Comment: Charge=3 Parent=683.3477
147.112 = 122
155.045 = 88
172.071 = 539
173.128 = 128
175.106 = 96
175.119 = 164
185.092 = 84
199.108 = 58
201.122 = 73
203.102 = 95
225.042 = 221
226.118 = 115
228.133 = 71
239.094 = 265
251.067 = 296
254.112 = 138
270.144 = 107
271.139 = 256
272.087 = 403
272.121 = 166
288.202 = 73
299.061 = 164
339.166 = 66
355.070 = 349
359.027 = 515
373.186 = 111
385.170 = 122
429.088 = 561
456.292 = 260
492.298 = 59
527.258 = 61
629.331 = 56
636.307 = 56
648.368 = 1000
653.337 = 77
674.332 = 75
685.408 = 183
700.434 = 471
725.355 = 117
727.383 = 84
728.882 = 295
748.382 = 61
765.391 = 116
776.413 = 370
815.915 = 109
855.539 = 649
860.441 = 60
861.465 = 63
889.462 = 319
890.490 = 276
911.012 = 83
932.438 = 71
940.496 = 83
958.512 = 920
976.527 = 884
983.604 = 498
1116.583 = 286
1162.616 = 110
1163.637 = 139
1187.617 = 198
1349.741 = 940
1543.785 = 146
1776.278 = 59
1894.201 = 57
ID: GNVFSSPTAAGTPN[Deamidated]KETAGLK
Posterior probability: 0.90
Modified residues: deamidation on N14
Share of listed intensity explained: 24%
Backbone bonds with an ion: 10 of 20
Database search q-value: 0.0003
Source protein: Caldesmon (CALD1, Q05682)
Position in protein: 719-739
Fragment matches: y(1) 147.112, y(8) 861.465, y(9) 958.512, y(11) 1116.583, y(12) 1187.617, y(15)(2+) 728.882, y(16) 1543.785, y(17)(2+) 815.915, b(2) 172.071, b(3) 271.139, b(10) 932.438, y(9)-18 940.496, b(2)-17 155.045, b(3)-17 254.112, int. PTA 270.144, int. SSP 272.121

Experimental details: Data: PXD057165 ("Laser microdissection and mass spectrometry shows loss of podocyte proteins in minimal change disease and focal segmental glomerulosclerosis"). Organism(s): Homo sapiens. Conditions of this sample: material: kidney glomeruli (laser-microdissected, FFPE biopsy); clinical group: membranous nephropathy. The proteins were cleaved with trypsin. Instrument of acquisition: Q Exactive.